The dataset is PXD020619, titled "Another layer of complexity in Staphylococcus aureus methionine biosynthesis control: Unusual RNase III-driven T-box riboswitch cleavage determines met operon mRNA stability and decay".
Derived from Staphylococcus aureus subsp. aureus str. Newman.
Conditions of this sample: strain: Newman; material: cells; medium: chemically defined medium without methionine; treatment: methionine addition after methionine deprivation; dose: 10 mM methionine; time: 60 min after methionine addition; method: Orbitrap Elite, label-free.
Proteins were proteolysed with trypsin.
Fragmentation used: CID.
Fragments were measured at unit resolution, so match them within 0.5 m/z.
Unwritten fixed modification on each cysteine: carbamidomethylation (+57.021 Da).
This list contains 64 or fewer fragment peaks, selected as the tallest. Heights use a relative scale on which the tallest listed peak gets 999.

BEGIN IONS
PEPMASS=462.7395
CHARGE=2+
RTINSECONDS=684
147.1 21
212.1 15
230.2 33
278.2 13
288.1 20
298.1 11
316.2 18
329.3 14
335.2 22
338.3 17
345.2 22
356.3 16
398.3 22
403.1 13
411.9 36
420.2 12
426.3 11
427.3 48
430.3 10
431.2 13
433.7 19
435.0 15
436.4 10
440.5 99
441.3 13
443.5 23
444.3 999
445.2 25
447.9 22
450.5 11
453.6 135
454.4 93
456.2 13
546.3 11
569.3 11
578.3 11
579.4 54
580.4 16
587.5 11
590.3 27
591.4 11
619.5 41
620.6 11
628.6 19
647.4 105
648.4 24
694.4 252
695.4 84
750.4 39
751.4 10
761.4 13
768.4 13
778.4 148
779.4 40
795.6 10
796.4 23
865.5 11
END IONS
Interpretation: RAQSFGMK (confidence 99%)
PTMs: none
Formula: C39H65N13O11S
Mass error: -0.3 ppm
Explained intensity: 19%
Cleavages seen: 4 of 7
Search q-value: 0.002
Protein match: D-3-phosphoglycerate dehydrogenase (serA, A0A0H3KDB7)
Protein positions: 161-168
Taxon: Staphylococcus aureus
Precursor neutral mass: 923.464 Da
Peak assignments: 778.4: b7; 453.6: p-H2O^2; 647.4: b6; 779.4: b7 isotope; 590.3: b5; 648.4: b6 isotope; 443.5: b4; 335.2: y3; 147.1: y1; 591.4: b5 isotope